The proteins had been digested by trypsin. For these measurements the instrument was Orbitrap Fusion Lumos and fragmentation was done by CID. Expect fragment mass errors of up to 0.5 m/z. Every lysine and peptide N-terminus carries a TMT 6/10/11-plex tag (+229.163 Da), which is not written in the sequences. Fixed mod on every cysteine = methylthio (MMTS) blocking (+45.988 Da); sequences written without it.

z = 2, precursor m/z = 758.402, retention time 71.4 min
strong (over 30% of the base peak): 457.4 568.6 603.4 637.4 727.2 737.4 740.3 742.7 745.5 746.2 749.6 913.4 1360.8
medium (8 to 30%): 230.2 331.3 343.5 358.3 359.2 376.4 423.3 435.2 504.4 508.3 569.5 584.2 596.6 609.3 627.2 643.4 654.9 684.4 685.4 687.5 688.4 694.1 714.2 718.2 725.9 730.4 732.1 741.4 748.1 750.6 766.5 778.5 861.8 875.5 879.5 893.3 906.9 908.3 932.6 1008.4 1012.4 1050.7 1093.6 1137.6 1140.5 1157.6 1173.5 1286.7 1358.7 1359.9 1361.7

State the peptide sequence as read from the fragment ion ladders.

The precursor ion at m/z 758.402 carries charge 2+, so its neutral mass is 1514.789 Da.

Beginning at water plus a proton (19.018), read the y ions from the C-terminus:
y1 376.4: +357.4 = K(+229.16)
y2 504.4: +128.0 = Q
y3 603.4: +99.0 = V
y4 766.5: +163.1 = Y
y5 879.5: +113.0 = L/I
y7 1157.6: +278.1 = a mass that would fit C(+45.99) + E, or D + Y, or F + M, or M + M(+15.99)
From the end of the y ladder to the whole peptide (MH+): 358.2 = E with the terminal +229.16

b ions in order from the N-terminus, measured from a proton (1.007):
b1 359.2: +358.2 = E with the terminal +229.16
b2 508.3: +149.1 = C(+45.99)
b3 637.4: +129.1 = E
b5 913.4: +276.0 = a mass that would fit E + F, or E + M(+15.99), or L/I + Y
b6 1012.4: +99.0 = V
b7 1140.5: +128.1 = Q
End of the b ladder to MH+ - H2O: 357.3 = K(+229.16)

The matched peptide is ECELYVQK, calculated mass 1514.788 Da. Telling L from I takes more than these masses.

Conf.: 99%
Fragment matches: 376.4: y1+; 504.4: y2+; 603.4: y3+; 766.5: y4+; 879.5: y5+; 1157.6: y7+; 359.2: b1+; 508.3: b2+; 637.4: b3+; 913.4: b5+; 1012.4: b6+; 1140.5: b7+; 358.3: y1-H2O+; 331.3: a1+; 609.3: a3+; 749.6: prec-H2O++